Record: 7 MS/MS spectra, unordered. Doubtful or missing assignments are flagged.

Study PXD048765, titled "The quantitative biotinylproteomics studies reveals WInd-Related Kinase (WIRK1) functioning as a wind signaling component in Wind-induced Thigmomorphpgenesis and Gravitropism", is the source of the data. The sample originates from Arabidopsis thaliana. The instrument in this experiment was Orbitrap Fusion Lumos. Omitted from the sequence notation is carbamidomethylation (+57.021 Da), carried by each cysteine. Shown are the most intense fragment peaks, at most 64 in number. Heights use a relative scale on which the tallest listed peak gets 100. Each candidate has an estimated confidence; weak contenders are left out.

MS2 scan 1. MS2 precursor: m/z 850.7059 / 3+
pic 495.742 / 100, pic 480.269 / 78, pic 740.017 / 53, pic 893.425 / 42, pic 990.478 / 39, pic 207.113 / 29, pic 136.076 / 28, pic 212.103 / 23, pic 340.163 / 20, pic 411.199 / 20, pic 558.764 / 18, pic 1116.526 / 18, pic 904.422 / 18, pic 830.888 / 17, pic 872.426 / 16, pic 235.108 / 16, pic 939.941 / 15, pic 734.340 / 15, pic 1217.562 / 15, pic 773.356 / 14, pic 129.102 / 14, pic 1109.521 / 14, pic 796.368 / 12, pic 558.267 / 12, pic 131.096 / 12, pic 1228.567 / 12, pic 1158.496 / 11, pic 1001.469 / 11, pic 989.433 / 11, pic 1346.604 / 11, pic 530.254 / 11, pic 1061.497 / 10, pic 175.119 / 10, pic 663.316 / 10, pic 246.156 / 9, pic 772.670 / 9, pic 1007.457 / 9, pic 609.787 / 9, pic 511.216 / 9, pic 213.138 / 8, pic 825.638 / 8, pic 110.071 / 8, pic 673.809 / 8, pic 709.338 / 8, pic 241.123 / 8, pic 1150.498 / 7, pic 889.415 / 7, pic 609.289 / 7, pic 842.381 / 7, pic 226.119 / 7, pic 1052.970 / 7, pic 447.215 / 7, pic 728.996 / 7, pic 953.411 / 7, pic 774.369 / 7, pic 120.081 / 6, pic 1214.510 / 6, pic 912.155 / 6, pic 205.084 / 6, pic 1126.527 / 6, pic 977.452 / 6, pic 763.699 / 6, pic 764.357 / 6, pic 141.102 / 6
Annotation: [(495.74, "y9 2+"), (480.27, "y4"), (893.43, "y8"), (990.48, "y9"), (207.11, "a2"), (136.08, "Imm-Y"), (212.10, "int PN"), (340.16, "int PNQ"), (411.20, "int APNQ"), (558.76, "y11-H3PO4 2+"), (1116.53, "y11-H3PO4"), (904.42, "y17-H3PO4 2+"), (830.89, "y16-H3PO4 2+"), (235.11, "b2"), (939.94, "y18-H3PO4 2+"), (1217.56, "b11-H2O"), (1109.52, "y21-H3PO4 2+"), (796.37, "y7"), (558.27, "int PNQAF"), (1158.50, "y21 2+"), (1346.60, "y13-H3PO4"), (530.25, "y10-H3PO4 2+"), (175.12, "y1"), (246.16, "y2"), (772.67, "y21 3+"), (1007.46, "b9"), (609.79, "y12-H3PO4 2+ M+1"), (511.22, "int PPSND"), (110.07, "Imm-H"), (673.81, "y13-H3PO4 2+"), (709.34, "y6"), (609.29, "y12-H3PO4 2+"), (1052.97, "y19 2+"), (447.22, "y8 2+"), (953.41, "y17 2+"), (120.08, "Imm-F"), (1214.51, "y11")]
Shortlist:
1) YAPNQAFSQVETGS[Phospho]PPSNDPHAR (confidence 99%)

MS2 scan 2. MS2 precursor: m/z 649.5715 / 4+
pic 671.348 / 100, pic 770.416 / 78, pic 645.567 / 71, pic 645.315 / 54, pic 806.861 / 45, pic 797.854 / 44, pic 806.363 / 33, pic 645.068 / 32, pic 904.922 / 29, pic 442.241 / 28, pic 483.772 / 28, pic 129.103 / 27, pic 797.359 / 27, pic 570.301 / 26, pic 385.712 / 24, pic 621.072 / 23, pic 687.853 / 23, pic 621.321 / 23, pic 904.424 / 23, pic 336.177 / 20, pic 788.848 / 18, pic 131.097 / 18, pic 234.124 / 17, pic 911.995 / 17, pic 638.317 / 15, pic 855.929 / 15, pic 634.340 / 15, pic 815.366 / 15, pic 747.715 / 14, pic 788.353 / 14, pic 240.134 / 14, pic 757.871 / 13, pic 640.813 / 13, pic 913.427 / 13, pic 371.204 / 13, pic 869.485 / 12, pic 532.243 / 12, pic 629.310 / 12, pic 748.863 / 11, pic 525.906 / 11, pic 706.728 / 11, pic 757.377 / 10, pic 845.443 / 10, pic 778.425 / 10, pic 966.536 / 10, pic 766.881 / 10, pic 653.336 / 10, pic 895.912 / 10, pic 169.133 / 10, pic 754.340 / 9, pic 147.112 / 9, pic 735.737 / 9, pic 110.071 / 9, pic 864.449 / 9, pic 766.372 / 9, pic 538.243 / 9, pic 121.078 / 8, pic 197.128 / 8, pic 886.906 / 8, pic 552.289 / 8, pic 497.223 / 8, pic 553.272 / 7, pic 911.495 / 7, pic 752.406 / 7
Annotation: none
Shortlist: no reliable match

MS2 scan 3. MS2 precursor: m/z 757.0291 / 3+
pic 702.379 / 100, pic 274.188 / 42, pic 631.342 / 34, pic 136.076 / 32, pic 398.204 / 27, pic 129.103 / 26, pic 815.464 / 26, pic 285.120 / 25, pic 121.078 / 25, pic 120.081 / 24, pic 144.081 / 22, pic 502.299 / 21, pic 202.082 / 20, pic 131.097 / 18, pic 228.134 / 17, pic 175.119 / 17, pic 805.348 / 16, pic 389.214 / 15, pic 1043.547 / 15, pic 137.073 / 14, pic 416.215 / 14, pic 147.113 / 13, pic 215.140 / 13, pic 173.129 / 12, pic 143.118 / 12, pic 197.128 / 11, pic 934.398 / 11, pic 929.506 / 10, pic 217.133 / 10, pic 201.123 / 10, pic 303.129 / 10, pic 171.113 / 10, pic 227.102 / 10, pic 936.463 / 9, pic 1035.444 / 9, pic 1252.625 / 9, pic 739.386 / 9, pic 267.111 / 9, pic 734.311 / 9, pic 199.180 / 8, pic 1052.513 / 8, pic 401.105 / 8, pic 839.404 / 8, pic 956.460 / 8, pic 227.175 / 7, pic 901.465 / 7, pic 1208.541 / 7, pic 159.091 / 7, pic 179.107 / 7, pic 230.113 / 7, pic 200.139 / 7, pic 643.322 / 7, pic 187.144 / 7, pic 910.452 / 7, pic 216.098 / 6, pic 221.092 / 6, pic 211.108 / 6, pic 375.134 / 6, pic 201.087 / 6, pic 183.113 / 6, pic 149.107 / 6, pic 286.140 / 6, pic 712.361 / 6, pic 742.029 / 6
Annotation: [(702.38, "y6"), (274.19, "y2"), (631.34, "y5"), (398.20, "b4-H2O"), (815.46, "y7"), (285.12, "b3-H2O"), (502.30, "y4"), (202.08, "b2"), (228.13, "int NL"), (175.12, "y1"), (389.21, "y3"), (1043.55, "y9"), (416.22, "b4"), (215.14, "int TL"), (143.12, "int LG-CO"), (197.13, "int TL-H2O"), (929.51, "y8"), (303.13, "b3"), (171.11, "int LG"), (199.18, "int LL-CO"), (227.18, "int LL"), (901.47, "b9"), (200.14, "int NL-CO"), (187.14, "int TL-CO"), (201.09, "int AE"), (286.14, "int GLD")]
Shortlist:
1) NSTLLGLDSS[Phospho]SANNLAELDVR (confidence 50%)
2) NSTLLGLDSSS[Phospho]ANNLAELDVR (confidence 35%)
3) NSTLLGLDS[Phospho]SSANNLAELDVR (confidence 15%)
The fragments leave the site open.

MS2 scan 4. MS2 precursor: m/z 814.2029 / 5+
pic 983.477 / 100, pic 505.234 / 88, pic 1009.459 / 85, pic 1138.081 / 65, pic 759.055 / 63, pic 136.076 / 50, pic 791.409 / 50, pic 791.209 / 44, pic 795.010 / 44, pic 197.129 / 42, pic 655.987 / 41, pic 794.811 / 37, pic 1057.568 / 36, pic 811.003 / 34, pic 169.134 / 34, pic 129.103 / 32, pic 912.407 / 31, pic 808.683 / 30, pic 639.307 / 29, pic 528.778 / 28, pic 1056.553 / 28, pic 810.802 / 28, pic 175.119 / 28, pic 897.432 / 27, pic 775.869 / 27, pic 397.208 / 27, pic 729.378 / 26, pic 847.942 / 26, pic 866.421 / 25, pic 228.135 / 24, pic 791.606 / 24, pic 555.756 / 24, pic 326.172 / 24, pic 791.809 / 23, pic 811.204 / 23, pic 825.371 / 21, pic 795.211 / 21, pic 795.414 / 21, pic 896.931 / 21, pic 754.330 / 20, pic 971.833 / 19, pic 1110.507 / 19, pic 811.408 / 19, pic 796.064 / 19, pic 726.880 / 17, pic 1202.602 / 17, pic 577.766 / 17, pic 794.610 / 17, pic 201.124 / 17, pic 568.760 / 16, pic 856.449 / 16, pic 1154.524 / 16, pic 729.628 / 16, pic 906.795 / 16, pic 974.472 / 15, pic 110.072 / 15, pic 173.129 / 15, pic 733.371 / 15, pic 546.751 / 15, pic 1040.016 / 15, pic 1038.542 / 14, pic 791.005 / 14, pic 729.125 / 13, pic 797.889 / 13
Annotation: none
Shortlist: unassigned

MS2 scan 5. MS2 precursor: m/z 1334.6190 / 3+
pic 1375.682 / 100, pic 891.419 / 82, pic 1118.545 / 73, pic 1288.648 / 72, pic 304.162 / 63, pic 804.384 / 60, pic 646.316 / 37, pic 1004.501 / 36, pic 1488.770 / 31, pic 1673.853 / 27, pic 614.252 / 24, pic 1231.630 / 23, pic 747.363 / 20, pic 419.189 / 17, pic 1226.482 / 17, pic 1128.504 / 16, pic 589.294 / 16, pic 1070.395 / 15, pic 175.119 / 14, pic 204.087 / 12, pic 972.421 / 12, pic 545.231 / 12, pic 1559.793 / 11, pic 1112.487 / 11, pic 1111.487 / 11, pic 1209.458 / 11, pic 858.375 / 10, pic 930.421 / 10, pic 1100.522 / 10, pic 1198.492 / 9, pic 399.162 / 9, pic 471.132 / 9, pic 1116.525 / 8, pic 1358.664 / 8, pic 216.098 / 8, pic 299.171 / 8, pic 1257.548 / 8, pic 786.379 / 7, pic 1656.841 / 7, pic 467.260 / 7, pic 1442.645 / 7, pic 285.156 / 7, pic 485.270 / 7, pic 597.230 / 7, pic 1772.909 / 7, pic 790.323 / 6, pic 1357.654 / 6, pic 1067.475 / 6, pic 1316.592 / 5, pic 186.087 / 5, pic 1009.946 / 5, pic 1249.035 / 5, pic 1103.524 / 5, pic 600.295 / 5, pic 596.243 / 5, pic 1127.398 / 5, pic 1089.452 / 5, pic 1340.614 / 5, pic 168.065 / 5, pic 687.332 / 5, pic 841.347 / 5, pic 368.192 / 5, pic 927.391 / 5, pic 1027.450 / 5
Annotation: [(1375.68, "y14"), (891.42, "y9"), (1118.55, "y11"), (1288.65, "y13"), (304.16, "y2"), (804.38, "y8"), (646.32, "y6"), (1004.50, "y10"), (1488.77, "y15"), (1673.85, "y17"), (614.25, "b6-H3PO4"), (1231.63, "y12"), (747.36, "y7"), (419.19, "y3"), (1226.48, "b11"), (1128.50, "b11-H3PO4"), (589.29, "y5"), (1070.40, "b9"), (175.12, "y1"), (972.42, "b9-H3PO4"), (545.23, "b5"), (1559.79, "y16"), (1209.46, "b11-NH3"), (858.38, "b8-H3PO4"), (1198.49, "a11"), (399.16, "b4-H2O"), (1358.66, "y14-NH3"), (216.10, "b2"), (299.17, "int NAL"), (786.38, "y8-H2O"), (285.16, "int GLN"), (1772.91, "y18"), (1316.59, "b13-H3PO4"), (186.09, "int NA")]
Shortlist:
1) NTSNQS[Phospho]PFNGVTSGLNESSDLVNALSGLNLSGTGGLDER (confidence 95%)

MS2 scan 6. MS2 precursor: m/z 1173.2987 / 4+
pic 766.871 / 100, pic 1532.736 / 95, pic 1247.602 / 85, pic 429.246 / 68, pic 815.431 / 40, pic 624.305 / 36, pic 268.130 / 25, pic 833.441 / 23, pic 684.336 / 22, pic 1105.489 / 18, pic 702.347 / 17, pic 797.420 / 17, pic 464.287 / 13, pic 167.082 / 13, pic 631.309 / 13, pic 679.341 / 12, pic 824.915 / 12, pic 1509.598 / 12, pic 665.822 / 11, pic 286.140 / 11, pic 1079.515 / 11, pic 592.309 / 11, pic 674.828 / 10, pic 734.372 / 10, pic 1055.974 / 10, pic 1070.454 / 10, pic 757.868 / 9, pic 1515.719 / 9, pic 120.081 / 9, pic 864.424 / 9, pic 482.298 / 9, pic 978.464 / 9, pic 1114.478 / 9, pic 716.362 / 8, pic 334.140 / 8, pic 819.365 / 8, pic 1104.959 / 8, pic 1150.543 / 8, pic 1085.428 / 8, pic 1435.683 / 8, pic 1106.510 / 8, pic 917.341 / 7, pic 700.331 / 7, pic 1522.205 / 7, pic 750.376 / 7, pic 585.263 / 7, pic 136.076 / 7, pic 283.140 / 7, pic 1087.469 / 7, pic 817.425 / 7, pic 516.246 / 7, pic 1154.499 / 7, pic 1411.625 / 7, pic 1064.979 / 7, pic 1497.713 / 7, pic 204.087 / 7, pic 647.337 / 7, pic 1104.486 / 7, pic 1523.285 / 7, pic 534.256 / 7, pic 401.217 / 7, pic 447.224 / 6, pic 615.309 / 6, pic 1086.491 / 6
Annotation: none
Shortlist: none found

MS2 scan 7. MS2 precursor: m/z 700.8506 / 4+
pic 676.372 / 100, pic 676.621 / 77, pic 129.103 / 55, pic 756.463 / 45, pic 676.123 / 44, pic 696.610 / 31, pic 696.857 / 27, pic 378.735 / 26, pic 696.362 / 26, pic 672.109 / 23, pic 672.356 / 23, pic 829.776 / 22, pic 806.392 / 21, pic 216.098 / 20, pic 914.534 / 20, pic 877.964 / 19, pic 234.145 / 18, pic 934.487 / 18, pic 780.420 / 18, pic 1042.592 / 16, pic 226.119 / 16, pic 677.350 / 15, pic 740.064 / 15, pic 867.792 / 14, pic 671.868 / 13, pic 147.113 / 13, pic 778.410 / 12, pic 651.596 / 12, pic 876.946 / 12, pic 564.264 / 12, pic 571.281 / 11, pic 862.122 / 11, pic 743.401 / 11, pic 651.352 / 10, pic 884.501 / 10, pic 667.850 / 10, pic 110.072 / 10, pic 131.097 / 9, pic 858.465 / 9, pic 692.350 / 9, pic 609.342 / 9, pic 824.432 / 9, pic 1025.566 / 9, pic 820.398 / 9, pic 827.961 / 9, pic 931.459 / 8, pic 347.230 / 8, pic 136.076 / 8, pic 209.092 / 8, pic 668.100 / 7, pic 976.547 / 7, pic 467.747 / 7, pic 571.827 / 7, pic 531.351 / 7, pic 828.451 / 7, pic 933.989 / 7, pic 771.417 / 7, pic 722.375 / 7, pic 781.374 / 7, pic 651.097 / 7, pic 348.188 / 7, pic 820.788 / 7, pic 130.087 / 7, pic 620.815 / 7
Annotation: [(129.10, "y1-H2O"), (756.46, "y7"), (378.74, "y7 2+"), (216.10, "b2"), (914.53, "y9"), (234.15, "y2"), (1042.59, "y10"), (740.06, "y20 3+"), (147.11, "y1"), (110.07, "Imm-H"), (1025.57, "y10-NH3"), (347.23, "y3"), (976.55, "y18 2+"), (531.35, "y5"), (781.37, "b14-H3PO4 2+"), (130.09, "y1-NH3")]
Shortlist:
1) TNS[Phospho]SLHEFGNKLNHVQSAPQALLSK (confidence 50%)
2) TNSS[Phospho]LHEFGNKLNHVQSAPQALLSK (confidence 45%)
The fragments leave the site open.